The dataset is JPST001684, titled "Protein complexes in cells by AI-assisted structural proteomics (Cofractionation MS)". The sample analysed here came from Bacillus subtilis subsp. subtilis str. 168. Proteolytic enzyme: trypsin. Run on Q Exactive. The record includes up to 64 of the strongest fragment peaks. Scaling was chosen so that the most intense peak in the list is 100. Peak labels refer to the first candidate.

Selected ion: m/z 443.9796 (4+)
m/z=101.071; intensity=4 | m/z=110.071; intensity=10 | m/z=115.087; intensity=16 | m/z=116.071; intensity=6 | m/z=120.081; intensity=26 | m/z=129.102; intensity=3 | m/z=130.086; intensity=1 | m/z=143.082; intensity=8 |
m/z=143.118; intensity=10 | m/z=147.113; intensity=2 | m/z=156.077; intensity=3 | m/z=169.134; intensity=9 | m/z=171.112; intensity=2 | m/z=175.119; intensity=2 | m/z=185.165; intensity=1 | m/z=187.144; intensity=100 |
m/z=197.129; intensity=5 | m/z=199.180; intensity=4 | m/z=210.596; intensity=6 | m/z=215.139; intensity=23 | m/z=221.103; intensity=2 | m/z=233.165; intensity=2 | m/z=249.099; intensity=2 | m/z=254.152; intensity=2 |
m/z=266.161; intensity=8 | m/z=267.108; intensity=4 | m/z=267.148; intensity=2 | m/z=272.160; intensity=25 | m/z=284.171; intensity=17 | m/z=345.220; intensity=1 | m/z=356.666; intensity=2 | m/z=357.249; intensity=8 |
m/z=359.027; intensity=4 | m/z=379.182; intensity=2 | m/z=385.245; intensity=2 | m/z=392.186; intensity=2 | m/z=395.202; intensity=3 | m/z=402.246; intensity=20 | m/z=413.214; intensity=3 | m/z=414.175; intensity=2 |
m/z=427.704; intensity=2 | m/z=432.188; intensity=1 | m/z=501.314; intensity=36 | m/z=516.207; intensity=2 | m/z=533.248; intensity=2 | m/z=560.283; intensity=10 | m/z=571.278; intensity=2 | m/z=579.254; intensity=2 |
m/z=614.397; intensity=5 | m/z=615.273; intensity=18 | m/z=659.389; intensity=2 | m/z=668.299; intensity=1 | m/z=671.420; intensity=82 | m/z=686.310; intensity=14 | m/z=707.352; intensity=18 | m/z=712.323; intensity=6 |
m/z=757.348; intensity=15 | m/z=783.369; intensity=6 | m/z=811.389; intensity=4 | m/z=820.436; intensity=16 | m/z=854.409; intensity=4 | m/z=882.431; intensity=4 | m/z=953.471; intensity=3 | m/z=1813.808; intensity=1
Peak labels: 147.113 [y1], 284.171 [y2], 413.214 [y3], 560.283 [y4], 707.352 [y5], 820.436 [y6], 143.082 [b2], 757.348 [b7], 379.182 [b7(2+)], 854.409 [b8], 427.704 [b8(2+)], 953.471 [b9], 129.102 [y1-18], 130.086 [y1-17], 266.161 [y2-18], 267.148 [y2-17], 395.202 [y3-18], 115.087 [a2], 414.175 [int(FEH)], 516.207 [int(RDED)], 110.071 [imm H], 120.081 [imm F]
Candidate sequences:
* AAVRDEDPVLFFEHK (confidence 99%)
Theoretical neutral mass: 1771.8893 Da | Precursor error: -0.0 ppm | Intensity explained: 28% | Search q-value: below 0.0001 | Protein match: 2-oxoisovalerate dehydrogenase subunit beta (bfmBAB, P37941) | Residues: 160-174 | Species: Bacillus subtilis | Measured neutral mass: 1771.889 Da | Stretches of unproven order: V3-D7